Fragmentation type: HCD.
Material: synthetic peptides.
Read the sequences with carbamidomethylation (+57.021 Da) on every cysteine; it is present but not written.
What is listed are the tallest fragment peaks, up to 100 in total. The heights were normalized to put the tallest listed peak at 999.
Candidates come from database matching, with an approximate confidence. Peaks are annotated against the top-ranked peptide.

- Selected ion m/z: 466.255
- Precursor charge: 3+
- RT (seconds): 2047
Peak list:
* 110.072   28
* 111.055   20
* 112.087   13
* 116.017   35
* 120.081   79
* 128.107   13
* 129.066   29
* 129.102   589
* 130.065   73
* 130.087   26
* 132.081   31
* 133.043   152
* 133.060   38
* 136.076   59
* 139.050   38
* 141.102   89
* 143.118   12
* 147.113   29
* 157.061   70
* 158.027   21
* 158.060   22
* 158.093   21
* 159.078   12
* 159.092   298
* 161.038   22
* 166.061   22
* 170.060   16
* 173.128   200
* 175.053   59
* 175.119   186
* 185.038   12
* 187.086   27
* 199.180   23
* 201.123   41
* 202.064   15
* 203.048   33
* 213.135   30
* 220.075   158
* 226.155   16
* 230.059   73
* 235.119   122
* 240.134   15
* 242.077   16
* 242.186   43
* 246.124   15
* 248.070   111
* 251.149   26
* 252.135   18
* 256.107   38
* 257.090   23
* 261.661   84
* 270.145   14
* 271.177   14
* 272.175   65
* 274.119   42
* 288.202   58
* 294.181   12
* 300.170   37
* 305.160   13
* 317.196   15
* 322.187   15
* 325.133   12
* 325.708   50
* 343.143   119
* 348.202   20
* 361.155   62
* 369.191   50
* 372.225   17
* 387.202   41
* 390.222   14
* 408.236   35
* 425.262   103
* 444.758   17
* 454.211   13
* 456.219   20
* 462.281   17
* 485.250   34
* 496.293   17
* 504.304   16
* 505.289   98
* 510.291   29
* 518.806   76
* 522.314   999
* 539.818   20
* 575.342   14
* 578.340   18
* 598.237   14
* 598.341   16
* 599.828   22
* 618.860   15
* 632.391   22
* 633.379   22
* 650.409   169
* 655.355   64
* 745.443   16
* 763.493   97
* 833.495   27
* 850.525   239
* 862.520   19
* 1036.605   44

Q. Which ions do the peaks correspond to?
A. y1 (175.119), y2 (288.202), y3 (425.262), y3(2+) (213.135), y4 (522.314), y4(2+) (261.661), y5 (650.409), y5(2+) (325.708), y6 (763.493), y7 (850.525), y8 (1036.605), y8(2+) (518.806), y9(2+) (575.342), y10(2+) (618.860), b2 (248.070), b3 (361.155), y1-NH3 (158.093), y2-NH3 (271.177), y3-NH3 (408.236), y4-H2O (504.304), y4-NH3 (505.289), y5-NH3 (633.379), y5-NH3(2+) (317.196), y7-NH3 (833.495), y8-NH3(2+) (510.291), b2-H2O (230.059), b3-H2O (343.143), a1 (133.043), a2 (220.075), SL-CO internal (173.128), SL internal (201.123), KP internal (226.155), PH internal (235.119), LK internal (242.186), WS-CO internal (246.124), HI internal (251.149), WS-H2O internal (256.107), LW-CO internal (272.175), WS internal (274.119), LW internal (300.170), PHI internal (348.202), SLW-H2O internal (369.191), SLW internal (387.202), imm H (110.072), imm R-NH3 (112.087), imm W (159.092)

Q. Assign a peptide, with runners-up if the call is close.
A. CSLWSLKPHIR
Estimated confidence: 0.99
Alternatives: nothing close

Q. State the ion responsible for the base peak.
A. What appears at m/z 522.314 is y4, namely the last 4 residues (PHIR), charge 1+.

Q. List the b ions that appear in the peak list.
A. b2 and b3.

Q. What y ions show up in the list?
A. y1, y2, y3, y4, y5, y6, y7, y8, y9 and y10.